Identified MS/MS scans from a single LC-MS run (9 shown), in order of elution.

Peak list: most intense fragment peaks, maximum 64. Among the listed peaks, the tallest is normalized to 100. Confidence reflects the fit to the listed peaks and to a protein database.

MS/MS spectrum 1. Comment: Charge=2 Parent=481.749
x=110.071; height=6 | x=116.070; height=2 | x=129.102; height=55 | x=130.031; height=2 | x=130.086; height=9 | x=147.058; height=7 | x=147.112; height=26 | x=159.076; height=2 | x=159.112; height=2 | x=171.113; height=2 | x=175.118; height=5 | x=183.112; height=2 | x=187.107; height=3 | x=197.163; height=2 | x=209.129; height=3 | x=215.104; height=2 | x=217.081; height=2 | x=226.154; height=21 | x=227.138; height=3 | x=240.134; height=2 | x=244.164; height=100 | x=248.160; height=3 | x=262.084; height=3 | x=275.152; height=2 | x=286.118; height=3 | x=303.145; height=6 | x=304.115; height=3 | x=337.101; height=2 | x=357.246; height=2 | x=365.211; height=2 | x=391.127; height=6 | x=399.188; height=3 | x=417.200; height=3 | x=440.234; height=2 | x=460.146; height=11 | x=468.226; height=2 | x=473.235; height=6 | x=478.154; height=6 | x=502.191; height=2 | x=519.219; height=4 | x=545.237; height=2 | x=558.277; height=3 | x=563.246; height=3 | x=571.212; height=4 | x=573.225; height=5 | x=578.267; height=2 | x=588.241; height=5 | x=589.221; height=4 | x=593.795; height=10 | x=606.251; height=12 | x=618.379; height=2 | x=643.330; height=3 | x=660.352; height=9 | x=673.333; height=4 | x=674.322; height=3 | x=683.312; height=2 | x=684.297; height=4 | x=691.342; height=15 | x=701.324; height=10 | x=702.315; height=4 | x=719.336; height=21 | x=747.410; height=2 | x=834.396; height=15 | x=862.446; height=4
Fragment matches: 147.112 is y(1)+, 244.164 is y(2)+, 357.246 is y(3)+, 660.352 is y(6)+, 834.396 is y(7)+, 303.145 is b(2)+, 519.219 is b(4)+, 606.251 is b(5)+, 719.336 is b(6)+, 129.102 is y(1)-H2O+, 130.086 is y(1)-NH3+, 226.154 is y(2)-H2O+, 227.138 is y(2)-NH3+, 643.330 is y(6)-NH3+, 286.118 is b(2)-NH3+, 502.191 is b(4)-NH3+, 588.241 is b(5)-H2O+, 589.221 is b(5)-NH3+, 701.324 is b(6)-H2O+, 702.315 is b(6)-NH3+, 275.152 is a(2)+, 691.342 is a(6)+, 473.235 is precursor-NH3++, 217.081 is int(SE), 262.084 is int(C[+71.0371]S), 391.127 is int(C[+71.0371]SE), 478.154 is int(C[+71.0371]SES)
Putative IDs:
- KC[+71.0371]SESIPK (90%)

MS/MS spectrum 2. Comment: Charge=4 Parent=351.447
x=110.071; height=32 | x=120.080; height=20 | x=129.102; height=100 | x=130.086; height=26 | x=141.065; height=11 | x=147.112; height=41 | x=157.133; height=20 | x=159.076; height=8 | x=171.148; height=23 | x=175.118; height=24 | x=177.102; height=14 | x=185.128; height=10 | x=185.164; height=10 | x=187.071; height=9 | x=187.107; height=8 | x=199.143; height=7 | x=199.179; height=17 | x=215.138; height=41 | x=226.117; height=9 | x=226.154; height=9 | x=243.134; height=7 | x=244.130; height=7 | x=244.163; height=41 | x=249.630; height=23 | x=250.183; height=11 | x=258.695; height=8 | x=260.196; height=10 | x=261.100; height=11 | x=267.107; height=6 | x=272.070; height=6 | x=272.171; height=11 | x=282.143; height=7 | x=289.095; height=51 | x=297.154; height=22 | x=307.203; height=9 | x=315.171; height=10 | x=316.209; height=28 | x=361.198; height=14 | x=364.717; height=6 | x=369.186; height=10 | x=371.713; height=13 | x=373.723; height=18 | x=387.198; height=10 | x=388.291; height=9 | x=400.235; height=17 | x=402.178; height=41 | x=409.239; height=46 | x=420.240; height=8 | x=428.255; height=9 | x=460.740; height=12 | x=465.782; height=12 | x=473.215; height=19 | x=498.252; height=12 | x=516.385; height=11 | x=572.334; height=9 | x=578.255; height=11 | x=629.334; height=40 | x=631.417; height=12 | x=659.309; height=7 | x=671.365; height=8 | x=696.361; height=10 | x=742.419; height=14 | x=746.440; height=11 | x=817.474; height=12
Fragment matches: 147.112 is y(1)+, 260.196 is y(2)+, 388.291 is y(3)+, 516.385 is y(4)+, 258.695 is y(4)++, 631.417 is y(5)+, 316.209 is y(5)++, 746.440 is y(6)+, 373.723 is y(6)++, 817.474 is y(7)+, 409.239 is y(7)++, 465.782 is y(8)++, 289.095 is b(2)+, 402.178 is b(3)+, 473.215 is b(4)+, 129.102 is y(1)-H2O+, 130.086 is y(1)-NH3+, 250.183 is y(4)-NH3++, 307.203 is y(5)-H2O++, 364.717 is y(6)-H2O++, 400.235 is y(7)-H2O++, 272.070 is b(2)-NH3+, 261.100 is a(2)+
Putative IDs:
- NC[+71.0371]LALADDKKLK (90%)

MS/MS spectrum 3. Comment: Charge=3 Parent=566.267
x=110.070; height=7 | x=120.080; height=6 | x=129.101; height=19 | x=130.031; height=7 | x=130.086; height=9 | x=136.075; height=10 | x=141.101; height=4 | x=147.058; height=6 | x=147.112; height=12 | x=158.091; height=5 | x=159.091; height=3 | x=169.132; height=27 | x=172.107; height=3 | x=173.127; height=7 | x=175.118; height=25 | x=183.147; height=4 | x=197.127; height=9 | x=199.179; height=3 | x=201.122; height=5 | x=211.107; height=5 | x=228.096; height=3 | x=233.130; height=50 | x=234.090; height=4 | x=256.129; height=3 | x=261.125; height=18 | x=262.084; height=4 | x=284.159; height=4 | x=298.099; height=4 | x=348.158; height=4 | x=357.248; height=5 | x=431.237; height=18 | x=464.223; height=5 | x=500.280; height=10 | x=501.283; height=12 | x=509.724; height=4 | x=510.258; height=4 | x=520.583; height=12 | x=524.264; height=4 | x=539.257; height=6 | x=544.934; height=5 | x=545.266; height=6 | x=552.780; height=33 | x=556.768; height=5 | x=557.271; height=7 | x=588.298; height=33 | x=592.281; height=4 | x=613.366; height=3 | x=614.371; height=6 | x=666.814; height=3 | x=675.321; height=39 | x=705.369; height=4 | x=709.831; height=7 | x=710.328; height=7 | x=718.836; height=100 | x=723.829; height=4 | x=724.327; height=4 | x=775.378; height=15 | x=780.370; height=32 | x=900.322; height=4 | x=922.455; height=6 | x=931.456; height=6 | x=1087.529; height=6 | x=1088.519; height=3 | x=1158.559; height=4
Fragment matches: 175.118 is y(1)+, 464.223 is y(4)+, 592.281 is y(5)+, 705.369 is y(6)+, 431.237 is y(7)++, 524.264 is y(9)++, 552.780 is y(10)++, 588.298 is y(11)++, 675.321 is y(12)++, 718.836 is y(13)++, 775.378 is y(14)++, 261.125 is b(2)+, 348.158 is b(3)+, 158.091 is y(1)-NH3+, 1087.529 is y(10)-NH3+, 1158.559 is y(11)-NH3+, 709.831 is y(13)-H2O++, 710.328 is y(13)-NH3++, 197.127 is b(2)-CH4SO+, 284.159 is b(3)-CH4SO+, 233.130 is a(2)+, 544.934 is precursor-CH4SO+++, 173.127 is int(LS-CO), 201.122 is int(LS), 234.090 is int(SC[+71.0371]-CO), 262.084 is int(SC[+71.0371]), 545.266 is precursor-CH4SO+++ M+1
Putative IDs:
- M[+15.9949]LSC[+71.0371]AGADRLQTGMR (90%)

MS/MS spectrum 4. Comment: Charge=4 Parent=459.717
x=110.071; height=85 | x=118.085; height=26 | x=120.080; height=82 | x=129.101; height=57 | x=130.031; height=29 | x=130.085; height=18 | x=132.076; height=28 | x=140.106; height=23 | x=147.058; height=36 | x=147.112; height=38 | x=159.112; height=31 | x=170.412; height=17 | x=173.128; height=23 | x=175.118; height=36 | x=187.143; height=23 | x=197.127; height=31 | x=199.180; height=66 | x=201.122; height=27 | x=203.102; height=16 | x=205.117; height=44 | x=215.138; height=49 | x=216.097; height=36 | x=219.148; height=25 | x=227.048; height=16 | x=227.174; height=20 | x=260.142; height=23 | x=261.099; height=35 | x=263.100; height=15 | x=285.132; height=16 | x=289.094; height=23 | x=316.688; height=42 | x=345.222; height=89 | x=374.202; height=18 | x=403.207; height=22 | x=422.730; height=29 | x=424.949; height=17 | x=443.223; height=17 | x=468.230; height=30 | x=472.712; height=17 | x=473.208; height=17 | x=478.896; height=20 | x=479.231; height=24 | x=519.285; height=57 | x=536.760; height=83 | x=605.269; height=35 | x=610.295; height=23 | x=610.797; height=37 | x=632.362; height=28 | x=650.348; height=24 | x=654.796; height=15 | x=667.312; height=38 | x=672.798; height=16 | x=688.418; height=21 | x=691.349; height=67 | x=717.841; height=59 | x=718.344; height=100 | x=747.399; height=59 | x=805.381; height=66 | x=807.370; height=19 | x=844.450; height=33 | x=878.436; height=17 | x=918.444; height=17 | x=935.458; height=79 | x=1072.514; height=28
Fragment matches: 147.112 is y(1)+, 519.285 is y(4)+, 260.142 is y(4)++, 632.362 is y(5)+, 316.688 is y(5)++, 747.399 is y(6)+, 374.202 is y(6)++, 878.436 is y(7)+, 935.458 is y(8)+, 468.230 is y(8)++, 1072.514 is y(9)+, 536.760 is y(9)++, 610.295 is y(10)++, 667.312 is y(11)++, 717.841 is y(12)++, 478.896 is y(12)+++, 289.094 is b(2)+, 129.101 is y(1)-H2O+, 130.085 is y(1)-NH3+, 261.099 is a(2)+, 110.071 is Imm-H, 120.080 is Imm-F, 479.231 is y(12)+++ M+1, 718.344 is y(12)++ M+1
Putative IDs:
- NC[+71.0371]LTNFHGMDLTRDK (90%)

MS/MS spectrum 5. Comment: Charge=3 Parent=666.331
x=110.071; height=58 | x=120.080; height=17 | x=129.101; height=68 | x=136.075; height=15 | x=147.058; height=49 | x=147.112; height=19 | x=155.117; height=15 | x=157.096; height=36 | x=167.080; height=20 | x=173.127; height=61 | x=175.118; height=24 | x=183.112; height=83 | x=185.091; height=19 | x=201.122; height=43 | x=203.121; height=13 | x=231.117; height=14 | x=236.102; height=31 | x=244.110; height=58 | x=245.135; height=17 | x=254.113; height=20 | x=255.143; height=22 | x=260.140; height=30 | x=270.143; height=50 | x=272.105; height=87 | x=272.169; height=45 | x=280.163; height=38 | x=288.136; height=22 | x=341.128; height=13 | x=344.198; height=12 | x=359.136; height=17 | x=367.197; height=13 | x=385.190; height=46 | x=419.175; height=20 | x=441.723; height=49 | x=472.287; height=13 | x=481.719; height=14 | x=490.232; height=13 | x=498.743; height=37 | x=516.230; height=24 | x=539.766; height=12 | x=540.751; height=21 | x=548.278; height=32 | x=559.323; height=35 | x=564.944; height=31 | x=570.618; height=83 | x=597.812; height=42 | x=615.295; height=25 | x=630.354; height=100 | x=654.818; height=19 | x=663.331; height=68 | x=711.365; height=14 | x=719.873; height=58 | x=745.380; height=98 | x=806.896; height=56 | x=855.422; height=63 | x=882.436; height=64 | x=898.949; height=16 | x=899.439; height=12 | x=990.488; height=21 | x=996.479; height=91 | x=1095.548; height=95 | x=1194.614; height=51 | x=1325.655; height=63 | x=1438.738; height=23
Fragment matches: 175.118 is y(1)+, 272.169 is y(2)+, 472.287 is y(4)+, 559.323 is y(5)+, 280.163 is y(5)++, 630.354 is y(6)+, 745.380 is y(7)+, 882.436 is y(8)+, 441.723 is y(8)++, 996.479 is y(9)+, 498.743 is y(9)++, 1095.548 is y(10)+, 548.278 is y(10)++, 1194.614 is y(11)+, 597.812 is y(11)++, 1325.655 is y(12)+, 663.331 is y(12)++, 1438.738 is y(13)+, 719.873 is y(13)++, 806.896 is y(14)++, 855.422 is y(15)++, 570.618 is y(15)+++, 201.122 is b(2)+, 255.143 is y(2)-NH3+, 490.232 is y(9)-NH3++, 539.766 is y(10)-NH3++, 654.818 is y(12)-NH3++, 711.365 is y(13)-NH3++, 183.112 is b(2)-H2O+, 270.143 is b(3)-H2O+, 367.197 is b(4)-H2O+, 173.127 is a(2)+, 157.096 is int(SP-CO), 167.080 is int(SP-H2O), 185.091 is int(SP), 203.121 is int(MV-CO), 231.117 is int(MV), 244.110 is int(PC[+71.0371]-CO), 260.140 is int(C[+71.0371]I-CO), 272.105 is int(PC[+71.0371]), 288.136 is int(C[+71.0371]I), 341.128 is int(SPC[+71.0371]-H2O), 344.198 is int(IMV), 359.136 is int(SPC[+71.0371]), 385.190 is int(PC[+71.0371]I), 419.175 is int(C[+71.0371]IM), 516.230 is int(PC[+71.0371]IM), 615.295 is int(PC[+71.0371]IMV), 110.071 is Imm-H
Putative IDs:
- LSSPC[+71.0371]IMVVNHDASSIPR (90%)

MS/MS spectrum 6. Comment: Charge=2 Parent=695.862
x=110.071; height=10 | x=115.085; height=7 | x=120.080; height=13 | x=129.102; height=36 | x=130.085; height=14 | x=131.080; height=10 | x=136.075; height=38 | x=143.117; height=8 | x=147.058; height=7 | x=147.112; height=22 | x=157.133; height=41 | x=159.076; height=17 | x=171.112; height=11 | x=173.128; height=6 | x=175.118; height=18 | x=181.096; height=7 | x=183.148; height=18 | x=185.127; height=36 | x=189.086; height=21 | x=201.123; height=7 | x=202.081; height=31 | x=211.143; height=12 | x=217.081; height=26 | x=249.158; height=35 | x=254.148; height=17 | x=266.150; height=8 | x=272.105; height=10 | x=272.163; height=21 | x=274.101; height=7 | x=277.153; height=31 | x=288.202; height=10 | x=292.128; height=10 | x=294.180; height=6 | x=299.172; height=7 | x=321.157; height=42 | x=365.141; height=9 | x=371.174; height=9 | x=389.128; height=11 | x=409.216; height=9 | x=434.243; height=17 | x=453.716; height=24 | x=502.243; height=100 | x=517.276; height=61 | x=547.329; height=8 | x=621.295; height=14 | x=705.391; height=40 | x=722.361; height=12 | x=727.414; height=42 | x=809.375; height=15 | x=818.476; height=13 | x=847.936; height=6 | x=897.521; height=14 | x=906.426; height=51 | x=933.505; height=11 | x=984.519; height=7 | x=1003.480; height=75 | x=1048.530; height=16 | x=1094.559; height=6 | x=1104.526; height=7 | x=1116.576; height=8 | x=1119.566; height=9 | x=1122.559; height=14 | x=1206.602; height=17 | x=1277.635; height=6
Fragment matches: 147.112 is y(1)+, 321.157 is y(2)+, 434.243 is y(3)+, 547.329 is y(4)+, 705.391 is y(6)+, 818.476 is y(7)+, 933.505 is y(8)+, 1048.530 is y(9)+, 1119.566 is y(10)+, 1206.602 is y(11)+, 1277.635 is y(12)+, 185.127 is b(2)+, 272.163 is b(3)+, 129.102 is y(1)-H2O+, 130.085 is y(1)-NH3+, 254.148 is b(3)-H2O+, 157.133 is a(2)+, 274.101 is int(SAD), 389.128 is int(SADD)
Putative IDs:
- LASADDIGTLIC[+71.0371]K (90%)

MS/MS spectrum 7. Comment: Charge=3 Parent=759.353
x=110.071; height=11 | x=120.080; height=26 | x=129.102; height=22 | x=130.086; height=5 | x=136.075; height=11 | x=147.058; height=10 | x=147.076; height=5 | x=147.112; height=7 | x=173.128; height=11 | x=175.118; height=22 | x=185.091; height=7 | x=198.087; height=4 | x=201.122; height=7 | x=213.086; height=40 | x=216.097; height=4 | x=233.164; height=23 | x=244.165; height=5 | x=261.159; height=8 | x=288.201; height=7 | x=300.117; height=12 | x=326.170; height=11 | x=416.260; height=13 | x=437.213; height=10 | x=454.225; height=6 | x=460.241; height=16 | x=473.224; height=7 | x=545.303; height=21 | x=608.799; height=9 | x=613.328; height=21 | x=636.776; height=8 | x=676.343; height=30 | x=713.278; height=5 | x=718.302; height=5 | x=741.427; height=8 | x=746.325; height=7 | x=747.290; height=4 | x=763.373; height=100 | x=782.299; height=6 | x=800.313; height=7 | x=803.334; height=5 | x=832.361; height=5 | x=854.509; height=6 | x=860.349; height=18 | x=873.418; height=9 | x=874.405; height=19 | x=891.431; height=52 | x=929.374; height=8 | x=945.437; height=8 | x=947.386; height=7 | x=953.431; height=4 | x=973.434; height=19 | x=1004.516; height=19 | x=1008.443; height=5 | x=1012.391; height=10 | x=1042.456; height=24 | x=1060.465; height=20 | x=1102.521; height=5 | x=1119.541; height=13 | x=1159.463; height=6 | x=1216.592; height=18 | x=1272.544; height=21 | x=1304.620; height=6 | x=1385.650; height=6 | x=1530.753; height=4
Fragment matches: 175.118 is y(1)+, 288.201 is y(2)+, 416.260 is y(3)+, 545.303 is y(4)+, 676.343 is y(5)+, 763.373 is y(6)+, 891.431 is y(7)+, 1004.516 is y(8)+, 1119.541 is y(9)+, 1216.592 is y(10)+, 608.799 is y(10)++, 1530.753 is y(14)+, 261.159 is b(2)+, 803.334 is b(6)+, 860.349 is b(7)+, 973.434 is b(8)+, 1060.465 is b(9)+, 1272.544 is b(11)+, 636.776 is b(11)++, 873.418 is y(7)-H2O+, 874.405 is y(7)-NH3+, 437.213 is y(7)-H2O++, 1102.521 is y(9)-NH3+, 1042.456 is b(9)-H2O+, 233.164 is a(2)+, 832.361 is a(7)+, 945.437 is a(8)+, 173.128 is int(LS-CO), 185.091 is int(SP), 198.087 is int(QS-H2O), 201.122 is int(LS), 213.086 is int(PD), 216.097 is int(QS), 300.117 is int(SPD), 326.170 is int(PDL), 454.225 is int(PDLQ), 110.071 is Imm-H, 120.080 is Imm-F
Putative IDs:
- IFC[+71.0371]C[+71.0371]HGGLSPDLQSMEQIR (90%)

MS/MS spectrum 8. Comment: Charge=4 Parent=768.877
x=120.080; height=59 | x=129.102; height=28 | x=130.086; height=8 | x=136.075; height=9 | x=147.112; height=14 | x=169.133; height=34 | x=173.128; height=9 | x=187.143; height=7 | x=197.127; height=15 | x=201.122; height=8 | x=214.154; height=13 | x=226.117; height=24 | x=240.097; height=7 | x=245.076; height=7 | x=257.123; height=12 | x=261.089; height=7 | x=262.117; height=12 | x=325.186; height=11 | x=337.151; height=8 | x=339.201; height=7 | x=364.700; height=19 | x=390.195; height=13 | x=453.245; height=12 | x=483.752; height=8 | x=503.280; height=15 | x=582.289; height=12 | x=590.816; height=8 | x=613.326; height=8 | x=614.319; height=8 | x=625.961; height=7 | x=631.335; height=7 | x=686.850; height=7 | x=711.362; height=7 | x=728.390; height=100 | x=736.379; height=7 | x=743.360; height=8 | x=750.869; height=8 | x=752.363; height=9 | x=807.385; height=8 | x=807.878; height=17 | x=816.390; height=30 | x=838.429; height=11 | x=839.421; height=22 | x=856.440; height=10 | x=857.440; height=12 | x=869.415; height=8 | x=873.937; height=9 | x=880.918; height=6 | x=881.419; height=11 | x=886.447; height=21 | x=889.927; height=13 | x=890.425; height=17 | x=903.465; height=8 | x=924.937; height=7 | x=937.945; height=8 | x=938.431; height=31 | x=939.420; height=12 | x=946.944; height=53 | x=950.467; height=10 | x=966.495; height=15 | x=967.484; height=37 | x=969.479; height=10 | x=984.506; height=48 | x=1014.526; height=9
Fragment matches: 147.112 is y(1)+, 390.195 is y(3)+, 503.280 is y(4)+, 631.335 is y(5)+, 728.390 is y(6)+, 364.700 is y(6)++, 856.440 is y(7)+, 984.506 is y(8)+, 590.816 is y(10)++, 886.447 is b(7)+, 1014.526 is b(8)+, 816.390 is b(13)++, 889.927 is b(14)++, 946.944 is b(15)++, 129.102 is y(1)-H2O+, 130.086 is y(1)-NH3+, 613.326 is y(5)-H2O+, 614.319 is y(5)-NH3+, 711.362 is y(6)-NH3+, 838.429 is y(7)-H2O+, 839.421 is y(7)-NH3+, 966.495 is y(8)-H2O+, 967.484 is y(8)-NH3+, 483.752 is y(8)-H2O++, 869.415 is b(7)-NH3+, 743.360 is b(12)-NH3++, 807.385 is b(13)-H2O++, 807.878 is b(13)-NH3++, 880.918 is b(14)-H2O++, 881.419 is b(14)-NH3++, 937.945 is b(15)-H2O++, 938.431 is b(15)-NH3++, 214.154 is a(2)+, 169.133 is int(PV-CO), 197.127 is int(PV), 226.117 is int(QP), 245.076 is int(DE), 257.123 is int(QQ), 261.089 is int(ME), 262.117 is int(FN), 325.186 is int(PVQ), 339.201 is int(PQL), 453.245 is int(PVQQ), 582.289 is int(PQLNE), 120.080 is Imm-F, 890.425 is b(14)++ M+1
Putative IDs:
- QIIRDMEKLDEMEFNPVQQPQLNEK (99%)

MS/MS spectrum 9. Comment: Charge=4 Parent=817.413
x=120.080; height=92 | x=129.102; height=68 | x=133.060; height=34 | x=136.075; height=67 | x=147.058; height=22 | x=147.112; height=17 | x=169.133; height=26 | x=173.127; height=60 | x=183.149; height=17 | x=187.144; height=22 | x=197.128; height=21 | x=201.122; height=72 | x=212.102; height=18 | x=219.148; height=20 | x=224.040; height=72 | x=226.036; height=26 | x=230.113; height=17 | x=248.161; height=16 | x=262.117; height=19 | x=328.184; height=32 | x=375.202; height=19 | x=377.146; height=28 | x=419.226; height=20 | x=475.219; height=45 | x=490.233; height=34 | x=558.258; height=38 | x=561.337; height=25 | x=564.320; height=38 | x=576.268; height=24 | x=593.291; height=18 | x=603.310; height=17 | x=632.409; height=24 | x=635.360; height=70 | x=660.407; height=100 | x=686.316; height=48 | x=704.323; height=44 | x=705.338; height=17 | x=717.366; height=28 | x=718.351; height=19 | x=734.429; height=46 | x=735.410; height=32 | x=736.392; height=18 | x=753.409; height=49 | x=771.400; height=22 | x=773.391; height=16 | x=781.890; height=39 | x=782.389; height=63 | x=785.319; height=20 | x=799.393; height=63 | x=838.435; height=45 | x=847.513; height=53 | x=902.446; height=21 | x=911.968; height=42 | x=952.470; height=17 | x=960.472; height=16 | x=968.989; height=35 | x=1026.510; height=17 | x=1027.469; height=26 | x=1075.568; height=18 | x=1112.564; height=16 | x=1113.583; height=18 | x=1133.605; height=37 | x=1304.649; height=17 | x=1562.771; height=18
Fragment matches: 147.112 is y(1)+, 564.320 is y(5)+, 635.360 is y(6)+, 734.429 is y(7)+, 847.513 is y(8)+, 717.366 is y(13)++, 1562.771 is y(14)+, 781.890 is y(14)++, 838.435 is y(15)++, 911.968 is y(16)++, 968.989 is y(17)++, 1112.564 is y(19)++, 799.393 is y(21)+++, 561.337 is b(5)+, 660.407 is b(6)+, 129.102 is y(1)-H2O+, 960.472 is y(17)-NH3++, 1026.510 is b(10)-NH3+, 632.409 is a(6)+, 262.117 is int(GFG), 375.202 is int(LNF), 419.226 is int(TAFV), 120.080 is Imm-F, 782.389 is y(14)++ M+1
Putative IDs:
- KITAFVPNDGC[+71.0371]LNFIEENDEVLVAGFGRK (90%)

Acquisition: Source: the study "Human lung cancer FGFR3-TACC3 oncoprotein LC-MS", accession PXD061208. Sampled organism(s): Homo sapiens. The sample was digested using trypsin. Mass spectrometer Orbitrap Exploris 480, fragmentation HCD.